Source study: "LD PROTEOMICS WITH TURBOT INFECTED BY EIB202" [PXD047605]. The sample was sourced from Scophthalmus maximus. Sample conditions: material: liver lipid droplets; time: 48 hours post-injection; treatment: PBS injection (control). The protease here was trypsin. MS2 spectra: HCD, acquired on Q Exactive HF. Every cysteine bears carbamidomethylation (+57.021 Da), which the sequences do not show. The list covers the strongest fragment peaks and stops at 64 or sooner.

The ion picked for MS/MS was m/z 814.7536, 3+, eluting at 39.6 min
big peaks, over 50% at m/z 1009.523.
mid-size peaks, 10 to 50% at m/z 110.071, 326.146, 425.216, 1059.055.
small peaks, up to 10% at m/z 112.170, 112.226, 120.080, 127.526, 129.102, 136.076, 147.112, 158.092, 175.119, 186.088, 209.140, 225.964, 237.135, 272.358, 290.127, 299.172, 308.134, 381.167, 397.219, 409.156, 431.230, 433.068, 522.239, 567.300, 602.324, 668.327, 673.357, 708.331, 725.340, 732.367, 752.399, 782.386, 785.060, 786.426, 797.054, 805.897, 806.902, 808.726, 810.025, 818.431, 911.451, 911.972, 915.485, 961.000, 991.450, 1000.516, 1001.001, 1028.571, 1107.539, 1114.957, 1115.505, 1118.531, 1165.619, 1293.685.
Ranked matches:
* STHVPVGEDQVQHLELAQDLAR (confidence 99%)
PTMs: none
Theoretical neutral mass: 2441.2299 Da
Mass error: +3.7 ppm
Bond coverage: 12 of 21
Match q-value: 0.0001
Order not fixed by the main ion series: S1-H3, G7-E8, D9-V11, E15-L16, Q18-A21
What each peak is:
110.071 Imm-H
158.092 y1-NH3
175.119 y1
209.140 int(HV-CO)
237.135 int(HV)
308.134 b3-H2O
326.146 b3
397.219 a4
425.216 b4
602.324 y5
673.357 y6
752.399 y13-NH3^2
818.431 y14^2
911.451 y16^2
911.972 b17-H2O^2
915.485 y8
961.000 y17^2
1000.516 y18-H2O^2
1001.001 y18-NH3^2
1009.523 y18^2
1028.571 y9
1059.055 y19^2
1165.619 y10
1293.685 y11